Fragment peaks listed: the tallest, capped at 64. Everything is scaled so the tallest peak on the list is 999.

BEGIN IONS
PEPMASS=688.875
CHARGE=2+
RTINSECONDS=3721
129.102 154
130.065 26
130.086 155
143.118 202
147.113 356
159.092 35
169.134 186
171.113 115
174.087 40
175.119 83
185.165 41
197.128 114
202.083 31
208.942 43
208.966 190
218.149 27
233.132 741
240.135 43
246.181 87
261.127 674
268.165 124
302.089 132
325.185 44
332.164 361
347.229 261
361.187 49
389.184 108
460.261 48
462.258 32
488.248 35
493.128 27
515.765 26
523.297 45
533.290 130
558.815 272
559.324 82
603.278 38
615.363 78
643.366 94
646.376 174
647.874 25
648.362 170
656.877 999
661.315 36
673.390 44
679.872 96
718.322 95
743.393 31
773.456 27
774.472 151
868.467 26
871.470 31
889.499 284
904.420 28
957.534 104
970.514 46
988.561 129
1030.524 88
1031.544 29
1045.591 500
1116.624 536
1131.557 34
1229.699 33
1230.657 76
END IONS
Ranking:
1. M(+15.99)LAGVDKLADTVK, probability 99%
Modified residues: oxidation on M1
Chemical formula: C59H105N15O20S
Calculated mass: 1375.7381 Da
Bond coverage: 12 of 12
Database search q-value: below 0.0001
Residues the ladder does not order: none
Assignments: [(129.10, "y1-H2O"), (130.09, "y1-NH3"), (147.11, "y1"), (197.13, "b2-CH4SO"), (233.13, "a2"), (246.18, "y2"), (261.13, "b2"), (268.17, "b3-CH4SO"), (325.19, "b4-CH4SO"), (332.16, "b3"), (347.23, "y3"), (389.18, "b4"), (460.26, "a5"), (462.26, "y4"), (488.25, "b5"), (515.77, "b10 2+"), (523.30, "y10 2+"), (533.29, "y5"), (558.82, "y11 2+"), (603.28, "b6"), (615.36, "y12 2+"), (646.38, "y6"), (656.88, "p-CH4SO 2+"), (679.87, "p-H2O 2+"), (774.47, "y7"), (889.50, "y8"), (988.56, "y9"), (1030.52, "b10"), (1045.59, "y10"), (1116.62, "y11"), (1229.70, "y12")]

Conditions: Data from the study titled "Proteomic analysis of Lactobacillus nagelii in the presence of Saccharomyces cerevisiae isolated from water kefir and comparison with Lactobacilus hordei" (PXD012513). Sample conditions: organism: Liquorilactobacillus hordei; strain: TMW 1.1822; material: whole culture cells; treatment: none (single culture); time: 10 hour; medium: water kefir medium. Proteolysis was carried out with trypsin. The instrument in this experiment was Q Exactive HF; ions were fragmented by HCD.